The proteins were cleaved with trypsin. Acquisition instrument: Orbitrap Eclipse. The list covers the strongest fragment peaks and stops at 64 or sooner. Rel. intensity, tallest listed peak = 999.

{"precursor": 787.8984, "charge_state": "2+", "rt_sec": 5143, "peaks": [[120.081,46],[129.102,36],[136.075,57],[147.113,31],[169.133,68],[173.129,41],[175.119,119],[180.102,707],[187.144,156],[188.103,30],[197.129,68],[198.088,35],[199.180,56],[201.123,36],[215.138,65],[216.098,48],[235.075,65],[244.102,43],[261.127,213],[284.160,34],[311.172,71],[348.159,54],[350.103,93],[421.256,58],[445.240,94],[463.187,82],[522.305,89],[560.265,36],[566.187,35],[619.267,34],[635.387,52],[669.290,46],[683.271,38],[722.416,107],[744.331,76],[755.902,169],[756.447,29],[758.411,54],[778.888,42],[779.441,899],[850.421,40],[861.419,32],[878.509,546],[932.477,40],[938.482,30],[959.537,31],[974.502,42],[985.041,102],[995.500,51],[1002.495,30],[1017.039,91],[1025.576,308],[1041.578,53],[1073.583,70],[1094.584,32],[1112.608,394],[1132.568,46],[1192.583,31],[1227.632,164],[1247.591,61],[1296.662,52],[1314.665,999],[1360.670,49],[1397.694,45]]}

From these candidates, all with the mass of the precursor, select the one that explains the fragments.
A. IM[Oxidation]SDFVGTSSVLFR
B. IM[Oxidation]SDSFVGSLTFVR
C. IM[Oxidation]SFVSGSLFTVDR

Candidate B, IM[Oxidation]SDSFVGSLTFVR.

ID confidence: almost certain, 99%
Fragment ions: 1314.665 [y12], 779.441 [y7], 878.509 [y8], 1112.608 [y10], 1025.576 [y9], 261.127 [b2], 755.902 [prec-CH4SO++], 1227.632 [y11], 187.144 [int(LT-CO)], 175.119 [y1], 722.416 [y6], 350.103 [int(M[Oxidation]SD)], 522.305 [y4], 463.187 [b4], 197.129 [b2-CH4SO], 215.138 [int(LT)], 235.075 [int(M[Oxidation]S)], 421.256 [y3], 348.159 [b3], 1296.662 [y12-H2O], 635.387 [y5], 120.081 [imm. F], 778.888 [prec-H2O++], 173.129 [int(SL-CO)], 201.123 [int(SL)], 284.160 [b3-CH4SO]